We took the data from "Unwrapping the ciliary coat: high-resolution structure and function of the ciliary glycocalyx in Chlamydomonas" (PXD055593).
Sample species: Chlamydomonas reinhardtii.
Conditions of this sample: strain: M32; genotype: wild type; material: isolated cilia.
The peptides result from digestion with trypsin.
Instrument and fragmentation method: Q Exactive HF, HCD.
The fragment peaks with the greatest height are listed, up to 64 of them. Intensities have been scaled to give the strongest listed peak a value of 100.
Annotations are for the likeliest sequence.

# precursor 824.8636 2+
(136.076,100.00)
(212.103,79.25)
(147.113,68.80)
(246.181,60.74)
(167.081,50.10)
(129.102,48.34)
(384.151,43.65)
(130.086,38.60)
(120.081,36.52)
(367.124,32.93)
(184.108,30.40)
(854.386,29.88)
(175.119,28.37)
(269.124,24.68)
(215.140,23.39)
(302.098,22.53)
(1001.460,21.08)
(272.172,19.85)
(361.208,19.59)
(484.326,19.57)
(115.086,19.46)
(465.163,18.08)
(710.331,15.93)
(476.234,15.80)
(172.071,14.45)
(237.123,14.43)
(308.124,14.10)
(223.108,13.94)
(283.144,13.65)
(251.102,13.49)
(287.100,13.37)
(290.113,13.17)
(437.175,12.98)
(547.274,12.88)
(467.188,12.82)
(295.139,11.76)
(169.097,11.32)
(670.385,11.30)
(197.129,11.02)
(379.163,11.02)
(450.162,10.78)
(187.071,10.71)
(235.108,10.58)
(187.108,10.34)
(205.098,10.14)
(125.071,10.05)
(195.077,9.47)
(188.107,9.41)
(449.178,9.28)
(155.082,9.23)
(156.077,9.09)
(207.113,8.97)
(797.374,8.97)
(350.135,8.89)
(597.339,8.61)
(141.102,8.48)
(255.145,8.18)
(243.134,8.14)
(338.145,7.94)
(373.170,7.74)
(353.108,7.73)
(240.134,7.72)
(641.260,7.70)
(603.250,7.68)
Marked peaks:
147.113 → y1
246.181 → y2
361.208 → y3
476.234 → y4
547.274 → y5
710.331 → y6
797.374 → y7
854.386 → y8
1001.460 → y9
212.103 → b2
269.124 → b3
384.151 → b4
129.102 → y1-H2O
130.086 → y1-NH3
195.077 → b2-NH3
367.124 → b4-NH3
467.188 → b5-H2O
184.108 → a2
172.071 → internal-NG
187.071 → internal-AD
205.098 → internal-FG
207.113 → internal-YA-CO
223.108 → internal-SY-CO
235.108 → internal-YA
251.102 → internal-SY
287.100 → internal-NGD
290.113 → internal-GSY-H2O
302.098 → internal-ADD
308.124 → internal-GSY
350.135 → internal-YAD
379.163 → internal-GSYA
465.163 → internal-YADD
120.081 → imm. F
136.076 → imm. Y
Candidates, best first: {"PNGDTYFGSYADDVK": 0.99}
Monoisotopic mass: 1647.7053 Da
Error: +4.5 ppm
Share of listed intensity explained: 69%
Cleavages seen: 12 of 14
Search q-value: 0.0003
Source protein: Flagellar radial spoke protein 1 (RSP1, Q27YU0)
Taxon: Chlamydomonas reinhardtii
Neutral mass: 1647.713 Da
Order not fixed by the main ion series: P1-N2, T5-Y6